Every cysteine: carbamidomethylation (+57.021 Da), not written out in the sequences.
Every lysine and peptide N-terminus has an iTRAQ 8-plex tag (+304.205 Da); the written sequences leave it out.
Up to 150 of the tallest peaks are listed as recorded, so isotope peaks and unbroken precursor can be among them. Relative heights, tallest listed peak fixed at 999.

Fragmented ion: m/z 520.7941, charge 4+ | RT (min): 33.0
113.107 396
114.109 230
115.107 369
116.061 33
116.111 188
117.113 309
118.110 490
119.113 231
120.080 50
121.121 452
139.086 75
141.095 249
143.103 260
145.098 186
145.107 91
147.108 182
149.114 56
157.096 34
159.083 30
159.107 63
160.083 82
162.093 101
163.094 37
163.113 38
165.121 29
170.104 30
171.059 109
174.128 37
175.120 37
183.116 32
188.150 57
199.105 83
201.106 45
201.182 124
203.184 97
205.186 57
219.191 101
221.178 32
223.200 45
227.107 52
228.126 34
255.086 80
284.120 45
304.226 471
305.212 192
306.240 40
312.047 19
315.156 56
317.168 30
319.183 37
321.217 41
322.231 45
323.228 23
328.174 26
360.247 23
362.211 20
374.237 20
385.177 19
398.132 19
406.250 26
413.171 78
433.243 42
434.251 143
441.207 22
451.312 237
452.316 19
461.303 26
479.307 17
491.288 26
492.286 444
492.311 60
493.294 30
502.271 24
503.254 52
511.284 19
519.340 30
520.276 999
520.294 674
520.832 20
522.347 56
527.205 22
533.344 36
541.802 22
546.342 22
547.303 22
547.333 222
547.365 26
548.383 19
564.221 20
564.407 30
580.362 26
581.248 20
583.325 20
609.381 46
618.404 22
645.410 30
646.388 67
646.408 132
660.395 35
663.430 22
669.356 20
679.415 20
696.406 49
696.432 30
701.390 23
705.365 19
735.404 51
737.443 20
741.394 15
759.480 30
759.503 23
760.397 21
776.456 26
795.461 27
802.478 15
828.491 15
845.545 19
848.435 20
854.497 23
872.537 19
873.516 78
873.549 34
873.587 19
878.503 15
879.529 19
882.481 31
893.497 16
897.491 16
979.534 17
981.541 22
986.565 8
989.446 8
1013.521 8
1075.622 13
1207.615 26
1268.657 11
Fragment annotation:
451.312  y1
609.381  y3
696.432  y4
981.541  y7
491.288  y7 2+
434.251  b1
547.333  b2
646.408  b3
759.503  b4
873.549  b5
1268.657  b9-NH3
618.404  a3
305.212  whole tag
113.107  reporter ion
114.109  reporter ion
115.107  reporter ion
116.111  reporter ion
117.113  reporter ion
118.110  reporter ion
119.113  reporter ion
121.121  reporter ion
452.316  y1 isotope
Peptide: ELVLNPEGEVSSAK (90%)
Chemical formula: C77[13C]14H154N22[15N]2O30; Calculated mass: 2079.1673 Da; Share of listed intensity explained: 34%; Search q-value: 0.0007; Neutral mass: 2079.147 Da; Residues whose order the peaks leave open: P6-E7, G8-V10, S12-A13

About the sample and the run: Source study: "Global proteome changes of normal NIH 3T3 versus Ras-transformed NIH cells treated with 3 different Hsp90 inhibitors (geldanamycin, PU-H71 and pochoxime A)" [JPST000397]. Material from Mus musculus was analysed. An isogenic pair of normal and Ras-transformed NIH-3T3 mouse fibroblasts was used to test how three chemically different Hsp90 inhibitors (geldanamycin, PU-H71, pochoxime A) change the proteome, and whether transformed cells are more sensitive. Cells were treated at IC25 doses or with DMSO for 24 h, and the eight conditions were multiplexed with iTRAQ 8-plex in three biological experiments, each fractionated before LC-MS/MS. Conditions of this sample: material: cultured fibroblast cells; time: 24 h treatment; medium: DMEM with 10% fetal bovine serum; mixed in run: normal NIH-3T3 and Ras-transformed NIH-3T3 cells treated with vehicle (DMSO), geldanamycin, PU-H71 or pochoxime A. Enzymatic digestion was performed using trypsin. Mass spectrometer: TripleTOF 5600.